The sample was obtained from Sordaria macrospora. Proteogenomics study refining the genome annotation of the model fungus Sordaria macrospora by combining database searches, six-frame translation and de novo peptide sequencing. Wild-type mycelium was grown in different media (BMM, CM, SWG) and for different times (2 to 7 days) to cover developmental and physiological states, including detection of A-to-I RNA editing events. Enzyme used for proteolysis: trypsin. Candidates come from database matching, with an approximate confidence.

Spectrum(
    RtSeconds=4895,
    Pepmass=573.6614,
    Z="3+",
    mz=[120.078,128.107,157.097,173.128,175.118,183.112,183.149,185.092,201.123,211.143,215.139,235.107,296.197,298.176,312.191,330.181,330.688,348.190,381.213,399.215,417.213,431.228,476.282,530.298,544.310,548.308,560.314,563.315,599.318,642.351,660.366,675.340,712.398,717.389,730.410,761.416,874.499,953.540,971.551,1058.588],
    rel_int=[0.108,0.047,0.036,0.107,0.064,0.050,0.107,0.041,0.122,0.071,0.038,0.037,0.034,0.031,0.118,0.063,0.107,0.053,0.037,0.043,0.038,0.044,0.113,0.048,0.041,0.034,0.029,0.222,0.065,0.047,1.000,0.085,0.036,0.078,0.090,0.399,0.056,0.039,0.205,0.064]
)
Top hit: VTLSFLSPITPSSTLR
Probability: 99%
Molecular formula: C78H131N19O24
Calculated mass: 1717.9614 Da
Backbone bonds with an ion: 10 of 15
Neutral mass: 1717.962 Da
Interpreted peaks: 157.10 [int. SP-CO]; 173.13 [a2]; 175.12 [y1]; 183.11 [b2-H2O]; 183.15 [int. PI-CO]; 185.09 [int. SP]; 201.12 [b2]; 211.14 [int. PI]; 215.14 [int. TL]; 235.11 [int. SF]; 296.20 [b3-H2O]; 298.18 [int. LSP]; 312.19 [int. PIT]; 330.18 [int. LSF-H2O]; 330.69 [y6²⁺]; 348.19 [int. LSF]; 381.21 [y7²⁺]; 476.28 [y4]; 530.30 [b5-H2O]; 548.31 [b5]; 563.32 [y5]; 642.35 [y6-H2O]; 660.37 [y6]; 730.41 [b7-H2O]; 761.42 [y7]; 874.50 [y8]; 953.54 [y9-H2O]; 971.55 [y9]; 1058.59 [y10]